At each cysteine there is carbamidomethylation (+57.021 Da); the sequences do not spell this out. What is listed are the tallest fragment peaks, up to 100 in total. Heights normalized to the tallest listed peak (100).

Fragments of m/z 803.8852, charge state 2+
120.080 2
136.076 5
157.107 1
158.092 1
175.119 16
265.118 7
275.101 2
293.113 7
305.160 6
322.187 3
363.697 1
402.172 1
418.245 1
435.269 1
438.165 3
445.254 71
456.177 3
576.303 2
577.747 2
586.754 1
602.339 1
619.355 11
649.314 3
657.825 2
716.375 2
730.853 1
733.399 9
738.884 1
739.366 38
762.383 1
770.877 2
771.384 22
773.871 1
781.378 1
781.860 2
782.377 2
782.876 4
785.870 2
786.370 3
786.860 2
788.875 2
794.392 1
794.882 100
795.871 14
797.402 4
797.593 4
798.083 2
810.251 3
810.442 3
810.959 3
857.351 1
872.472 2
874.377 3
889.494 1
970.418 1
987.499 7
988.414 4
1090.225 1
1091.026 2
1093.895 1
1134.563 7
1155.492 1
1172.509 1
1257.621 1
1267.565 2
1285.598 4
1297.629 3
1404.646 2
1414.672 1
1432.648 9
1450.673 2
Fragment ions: 120.080 immonium F | 136.076 immonium Y | 157.107 y1-H2O | 158.092 y1-NH3 | 175.119 y1 | 265.118 a2 | 275.101 b2-H2O | 293.113 b2 | 305.160 y2-NH3 | 322.187 y2 | 418.245 y3-NH3 | 435.269 y3 | 438.165 b3-H2O | 445.254 y7^2+ | 456.177 b3 | 576.303 y9^2+ | 577.747 b9-H2O^2+ | 586.754 b9^2+ | 602.339 y5-NH3 | 619.355 y5 | 649.314 y10-NH3^2+ | 657.825 y10^2+ | 716.375 y6-NH3 | 730.853 y11-NH3^2+ | 733.399 y6 | 739.366 y11^2+ | 794.882 prec-H2O^2+ | 857.351 b6-NH3 | 872.472 y7-NH3 | 874.377 b6 | 889.494 y7 | 970.418 b7-H2O | 987.499 y8-NH3 | 988.414 b7 | 1134.563 y9-NH3 | 1172.509 b9 | 1267.565 b10-H2O | 1285.598 b10 | 1297.629 y10-NH3 | 1432.648 b11
Peptide matches:
1) EYYFDRNPSLFR - 0.99
PTMs: none
Calculated mass: 1605.7576 Da
Mass error: -1.1 ppm
Share of listed intensity explained: 79%
Cleavages seen: 9 of 11
Measured neutral mass: 1605.756 Da
Residues whose order the peaks leave open: F4-D5, P8-S9

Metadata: MS2 fragmentation method: HCD. The sample consists of synthetic peptides.